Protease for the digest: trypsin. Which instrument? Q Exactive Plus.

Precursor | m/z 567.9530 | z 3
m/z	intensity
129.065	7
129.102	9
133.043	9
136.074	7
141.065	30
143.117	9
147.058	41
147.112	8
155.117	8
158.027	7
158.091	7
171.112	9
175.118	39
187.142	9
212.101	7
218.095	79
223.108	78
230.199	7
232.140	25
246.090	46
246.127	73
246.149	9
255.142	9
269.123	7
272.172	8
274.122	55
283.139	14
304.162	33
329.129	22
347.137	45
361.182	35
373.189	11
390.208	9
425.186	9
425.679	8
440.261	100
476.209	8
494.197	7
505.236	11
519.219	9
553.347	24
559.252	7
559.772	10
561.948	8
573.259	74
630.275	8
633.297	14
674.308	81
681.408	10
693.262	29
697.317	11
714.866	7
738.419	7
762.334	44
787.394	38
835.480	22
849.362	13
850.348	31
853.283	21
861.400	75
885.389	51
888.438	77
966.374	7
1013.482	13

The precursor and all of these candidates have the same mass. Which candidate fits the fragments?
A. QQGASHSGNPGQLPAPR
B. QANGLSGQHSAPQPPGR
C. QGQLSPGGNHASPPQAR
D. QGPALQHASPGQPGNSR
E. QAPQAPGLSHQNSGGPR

Candidate A.

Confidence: 0.99
Peak assignments: 175.118 y1 +R; 272.172 y2 +P; 440.261 y4 +PA; 553.347 y5 +L; 681.408 y6 +Q; 738.419 y7 +G; 835.480 y8 +P; 787.394 y16^2; 158.091 y1-NH3; 255.142 y2-NH3; 849.362 b9-H2O; 850.348 b9-NH3; 425.186 b9-H2O^2; 425.679 b9-NH3^2; 561.948 precursor-H2O^3; 269.123 int. GNP; 283.139 int. PGQ